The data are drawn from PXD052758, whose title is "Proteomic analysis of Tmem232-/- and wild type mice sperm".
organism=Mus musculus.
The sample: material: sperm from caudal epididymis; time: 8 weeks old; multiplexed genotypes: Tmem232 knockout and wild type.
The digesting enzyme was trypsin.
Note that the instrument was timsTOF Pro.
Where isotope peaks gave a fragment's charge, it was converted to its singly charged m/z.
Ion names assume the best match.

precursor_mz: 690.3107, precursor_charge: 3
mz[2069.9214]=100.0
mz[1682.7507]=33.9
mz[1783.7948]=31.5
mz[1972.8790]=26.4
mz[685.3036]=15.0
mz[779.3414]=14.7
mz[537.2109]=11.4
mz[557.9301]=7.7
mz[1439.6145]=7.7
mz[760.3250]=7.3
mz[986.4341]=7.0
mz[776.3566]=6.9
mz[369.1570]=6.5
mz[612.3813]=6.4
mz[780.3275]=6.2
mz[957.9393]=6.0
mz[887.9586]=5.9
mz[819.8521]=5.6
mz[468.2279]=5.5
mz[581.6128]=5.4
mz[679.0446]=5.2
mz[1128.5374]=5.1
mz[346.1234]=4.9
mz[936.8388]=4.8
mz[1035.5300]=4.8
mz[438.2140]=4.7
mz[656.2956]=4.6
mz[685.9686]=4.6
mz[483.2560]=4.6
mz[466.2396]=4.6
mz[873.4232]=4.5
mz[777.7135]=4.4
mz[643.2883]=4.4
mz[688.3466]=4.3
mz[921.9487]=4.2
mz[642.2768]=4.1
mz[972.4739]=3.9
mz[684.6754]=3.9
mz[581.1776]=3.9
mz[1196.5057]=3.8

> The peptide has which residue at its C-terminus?
R (arginine).

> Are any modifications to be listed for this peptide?
Yes. Mods: carbamidomethylation on C9 and carbamidomethylation on C15.

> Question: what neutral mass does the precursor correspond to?
First m/z − 1.00728, then × 3: 2067.910 Da.

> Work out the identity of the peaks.
537.2109 y4, 779.3414 y6, 1196.5057 y9, 776.3566 y12²⁺, 1682.7507 y13, 1783.7948 y14, 957.9393 y15²⁺, 986.4341 y16²⁺, 760.3250 b7, 873.4232 b8, 369.1570 b4-H2O

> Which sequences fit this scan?
- PGMTMIEIC(+57.02)EKLEDC(+57.02)SR [almost certain]

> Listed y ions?
y4, y6, y9, y12, y13, y14, y15 and y16.

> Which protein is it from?
Methionine aminopeptidase 2 (Metap2, O08663), residues 189 to 205.